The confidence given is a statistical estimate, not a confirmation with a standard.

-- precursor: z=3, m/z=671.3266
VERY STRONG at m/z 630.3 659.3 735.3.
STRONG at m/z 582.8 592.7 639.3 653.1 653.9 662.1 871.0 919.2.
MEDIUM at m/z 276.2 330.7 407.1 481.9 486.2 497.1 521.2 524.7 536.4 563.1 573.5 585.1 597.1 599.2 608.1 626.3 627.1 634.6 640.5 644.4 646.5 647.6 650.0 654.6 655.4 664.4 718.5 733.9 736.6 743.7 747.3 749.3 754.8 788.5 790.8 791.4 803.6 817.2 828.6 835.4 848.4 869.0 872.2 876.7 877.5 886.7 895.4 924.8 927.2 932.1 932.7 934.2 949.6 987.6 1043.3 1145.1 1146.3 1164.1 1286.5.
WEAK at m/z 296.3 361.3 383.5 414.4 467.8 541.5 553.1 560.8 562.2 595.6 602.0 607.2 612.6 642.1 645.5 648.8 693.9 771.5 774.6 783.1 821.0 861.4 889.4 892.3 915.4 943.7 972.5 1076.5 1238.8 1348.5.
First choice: MSLVM[Oxidation]AWVETIAQEMTR - favoured, 65%; alternatively M[Oxidation]SLVMAWVETIAQEMTR - outside chance, 30%
Measured neutral mass: 2010.958 Da
Ion assignments (best match):
735.3: y6
630.3: b11-H2O++
919.2: b16++
639.3: b11++
582.8: b10++
803.6: b14++
869.0: b15++
949.6: y8
407.1: y3
536.4: y4
835.4: b7
664.4: y5
276.2: y2
791.4: y13++
848.4: y7
467.8: b8++

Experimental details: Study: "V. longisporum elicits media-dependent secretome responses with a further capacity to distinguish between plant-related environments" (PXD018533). This sample is of Verticillium longisporum origin. Experimental condition: strain: Vl43; material: culture supernatant (exoproteome); medium: simulated xylem medium; time: 4 days in test medium after 4 days pre-culture. Digested with trypsin. Fragmentation by CID; spectra measured on LTQ Orbitrap Velos. The fragment scans are low resolution (about ±0.5 m/z).